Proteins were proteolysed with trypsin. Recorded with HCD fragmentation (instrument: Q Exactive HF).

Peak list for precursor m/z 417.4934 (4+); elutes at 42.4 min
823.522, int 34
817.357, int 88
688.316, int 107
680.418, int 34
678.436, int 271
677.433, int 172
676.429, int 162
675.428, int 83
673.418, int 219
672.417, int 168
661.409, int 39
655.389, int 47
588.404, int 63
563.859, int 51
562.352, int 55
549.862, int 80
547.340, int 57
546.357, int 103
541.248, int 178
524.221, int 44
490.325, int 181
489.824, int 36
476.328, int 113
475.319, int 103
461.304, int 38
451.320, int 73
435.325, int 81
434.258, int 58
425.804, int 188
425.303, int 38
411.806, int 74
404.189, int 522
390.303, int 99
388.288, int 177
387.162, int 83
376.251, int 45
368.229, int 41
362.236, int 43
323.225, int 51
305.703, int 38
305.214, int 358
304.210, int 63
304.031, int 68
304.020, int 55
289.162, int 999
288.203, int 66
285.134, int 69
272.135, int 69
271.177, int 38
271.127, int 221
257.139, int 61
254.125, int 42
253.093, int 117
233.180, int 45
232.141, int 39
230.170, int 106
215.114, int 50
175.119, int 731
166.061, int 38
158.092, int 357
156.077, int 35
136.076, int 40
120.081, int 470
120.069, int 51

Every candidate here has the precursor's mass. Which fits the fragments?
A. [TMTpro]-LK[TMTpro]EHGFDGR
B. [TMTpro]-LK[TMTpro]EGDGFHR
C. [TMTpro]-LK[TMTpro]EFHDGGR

Pick C, [TMTpro]-LK[TMTpro]EFHDGGR. Per candidate, the matched b and y ions number 6 for A, 5 for B and 11 for C.

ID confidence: 99%
Annotation: 120.08 imm F | 158.09 y1-NH3 | 175.12 y1 | 215.11 y2-NH3 | 232.14 y2 | 253.09 internal HD | 257.14 internal FH-CO | 271.13 y5++ | 272.14 y3-NH3 | 285.13 internal FH | 289.16 y3 | 305.21 whole tag | 387.16 y4-NH3 | 390.30 a1 | 404.19 y4 | 425.80 b2++ | 490.33 b3++ | 524.22 y5-NH3 | 541.25 y5 | 562.35 internal K[TMTpro]E | 563.86 b4++ | 688.32 y6 | 817.36 y7